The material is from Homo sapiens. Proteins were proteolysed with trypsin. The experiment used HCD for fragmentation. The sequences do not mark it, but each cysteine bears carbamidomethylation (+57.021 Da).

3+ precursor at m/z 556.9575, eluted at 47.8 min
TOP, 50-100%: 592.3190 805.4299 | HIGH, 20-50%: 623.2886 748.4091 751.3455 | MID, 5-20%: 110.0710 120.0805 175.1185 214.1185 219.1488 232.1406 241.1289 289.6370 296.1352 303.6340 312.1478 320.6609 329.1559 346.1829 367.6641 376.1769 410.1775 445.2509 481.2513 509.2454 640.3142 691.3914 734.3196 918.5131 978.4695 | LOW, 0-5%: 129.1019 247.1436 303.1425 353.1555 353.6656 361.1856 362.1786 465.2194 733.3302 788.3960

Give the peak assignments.
175.1185 y1+ +R
232.1406 y2+ +G
346.1829 y3+ +N
445.2509 y4+ +V
592.3190 y5+ +F
691.3914 y6+ +V
748.4091 y7+ +G
805.4299 y8+ +G
918.5131 y9+ +L
296.1352 b3+ +TGH
353.1555 b4+ +G
410.1775 b5+ +G
509.2454 b6+ +V
623.2886 b7+ +N
312.1478 b7++
751.3455 b8+ +Q
376.1769 b8++
978.4695 b11+ +LGG
329.1559 y3-NH3+
788.3960 y8-NH3+
303.1425 b7-H2O++
303.6340 b7-NH3++
733.3302 b8-H2O+
734.3196 b8-NH3+
367.6641 b8-NH3++
481.2513 a6+
214.1185 internal VN
219.1488 internal VF-CO
247.1436 internal VF
361.1856 internal FVN
110.0710 H immonium
120.0805 F immonium

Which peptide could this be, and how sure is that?
TGHGGVNQLGGVFVNGR
Match confidence: 0.99

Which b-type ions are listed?
b3, b4, b5, b6, b7, b8 and b11.

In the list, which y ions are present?
y1, y2, y3, y4, y5, y6, y7, y8 and y9.

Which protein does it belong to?
Paired box protein Pax-5 (PAX5, Q02548), residues 15 to 31.